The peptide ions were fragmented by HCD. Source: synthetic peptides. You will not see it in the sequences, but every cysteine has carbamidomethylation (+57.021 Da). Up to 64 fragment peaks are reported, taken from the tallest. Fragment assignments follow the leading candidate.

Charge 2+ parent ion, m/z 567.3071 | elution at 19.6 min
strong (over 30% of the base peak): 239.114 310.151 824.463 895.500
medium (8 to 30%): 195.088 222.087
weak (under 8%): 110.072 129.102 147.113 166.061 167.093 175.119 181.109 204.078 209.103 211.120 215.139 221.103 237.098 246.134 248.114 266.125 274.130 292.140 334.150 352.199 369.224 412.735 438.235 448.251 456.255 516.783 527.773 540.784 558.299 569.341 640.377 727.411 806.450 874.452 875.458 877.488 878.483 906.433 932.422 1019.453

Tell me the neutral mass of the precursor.
First m/z − 1.00728, then × 2: 1132.600 Da.

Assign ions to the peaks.
| m/z | ion |
|---|---|
| 110.072 | imm(H) |
| 175.119 | y1 |
| 181.109 | internal-HA-CO |
| 209.103 | internal-HA |
| 211.120 | a2 |
| 221.103 | b2-H2O |
| 239.114 | b2 |
| 292.140 | b3-H2O |
| 310.151 | b3 |
| 352.199 | y3-NH3 |
| 369.224 | y3 |
| 412.735 | y8(2+) |
| 448.251 | y9(2+) |
| 456.255 | y4 |
| 516.783 | y10(2+) |
| 558.299 | precursor-H2O(2+) |
| 569.341 | y5 |
| 640.377 | y6 |
| 727.411 | y7 |
| 806.450 | y8-H2O |
| 824.463 | y8 |
| 877.488 | y9-H2O |
| 895.500 | y9 |

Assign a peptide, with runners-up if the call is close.
THAPSALSPPR [very high, 99%]

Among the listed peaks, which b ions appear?
b2 and b3.

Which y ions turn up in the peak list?
y1, y3, y4, y5, y6, y7, y8, y9 and y10.

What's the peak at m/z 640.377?
The ion y6 accounts for m/z 640.377: the last 6 residues (ALSPPR), charge 1+.